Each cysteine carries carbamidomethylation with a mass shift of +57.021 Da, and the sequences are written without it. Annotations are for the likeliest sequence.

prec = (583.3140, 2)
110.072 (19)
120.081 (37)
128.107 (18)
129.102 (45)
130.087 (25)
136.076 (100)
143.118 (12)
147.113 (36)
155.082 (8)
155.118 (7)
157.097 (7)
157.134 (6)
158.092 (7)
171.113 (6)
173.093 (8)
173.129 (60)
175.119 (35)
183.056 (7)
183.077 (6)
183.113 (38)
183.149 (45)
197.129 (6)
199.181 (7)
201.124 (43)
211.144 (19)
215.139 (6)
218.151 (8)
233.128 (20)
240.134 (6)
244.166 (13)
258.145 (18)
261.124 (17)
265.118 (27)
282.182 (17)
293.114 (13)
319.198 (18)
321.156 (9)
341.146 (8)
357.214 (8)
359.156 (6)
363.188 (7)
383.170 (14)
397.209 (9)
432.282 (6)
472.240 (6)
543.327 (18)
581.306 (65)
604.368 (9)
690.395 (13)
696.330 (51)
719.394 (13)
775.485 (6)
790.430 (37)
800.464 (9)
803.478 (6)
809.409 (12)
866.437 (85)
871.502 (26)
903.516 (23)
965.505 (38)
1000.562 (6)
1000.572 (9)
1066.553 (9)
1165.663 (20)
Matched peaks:
175.12  y1 +R
581.31  y5
696.33  y6 +D
809.41  y7 +I
866.44  y8 +G
965.51  y9 +V
1066.55  y10 +T
201.12  b2 +VT
357.21  b4 +VG
158.09  y1-NH3
321.16  y2-NH3
183.11  b2-H2O
282.18  b3-H2O
173.13  a2
129.10  internal VG-CO
143.12  internal GI-CO
157.10  internal VG
171.11  internal GI
240.13  internal TVG-H2O
258.15  internal TVG
359.16  internal DGSV
136.08  imm Y
Peptide matches: {"VTVGIDGSVYR": "almost certain"}
Modifications: none; Formula: C51H84N14O17; Error: -0.4 ppm; Matched intensity: 52%; Bond coverage: 7 of 10; Measured neutral mass: 1164.613 Da

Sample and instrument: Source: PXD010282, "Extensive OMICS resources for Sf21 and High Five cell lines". The study's record names Spodoptera frugiperda and Trichoplusia ni. Sample conditions: strain: Sf21; material: cells; extract: tryptic peptides, high pH reversed-phase prefractionated; method: MaxQuant Andromeda peak list, HCD FTMS. enzyme=trypsin. Note that fragments of known charge are reported as if singly charged.